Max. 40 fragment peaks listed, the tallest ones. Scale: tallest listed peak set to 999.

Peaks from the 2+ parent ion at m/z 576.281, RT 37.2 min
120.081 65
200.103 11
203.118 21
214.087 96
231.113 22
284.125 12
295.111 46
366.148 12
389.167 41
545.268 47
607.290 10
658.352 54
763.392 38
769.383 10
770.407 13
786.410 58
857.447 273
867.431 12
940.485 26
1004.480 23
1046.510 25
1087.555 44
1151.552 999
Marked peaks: 389.17 y4; 545.27 y5 +R; 658.35 y6 +I; 786.41 y7 +Q; 857.45 y8 +A; 1004.48 y9 +M(+15.99); 295.11 b2 +FM(+15.99); 366.15 b3 +A; 607.29 b5 +QI; 763.39 b6 +R; 1046.51 b9 +PGE; 769.38 y7-NH3; 940.49 y9-CH4SO; 231.11 b2-CH4SO; 1151.55 precursor; 284.13 internal PGE; 120.08 F immonium
Top hit: FM(+15.99)AQIRPGES
Confidence: confident, 99%
Bonds covered: 7 of 9 | Taxon: Homo sapiens | Order not shown by the fragments: P7-E9

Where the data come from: The sample is from Homo sapiens. Sample details: run type: fraction series; strain: SK-N-MC expressing HLA-A*02:01; material: cells; health: Ewing sarcoma; treatment: untreated; extract: HLA class I peptides (bb7.2 immunoprecipitation); fraction: 5. The peptides were measured without protease digestion. Recorded on Orbitrap Fusion.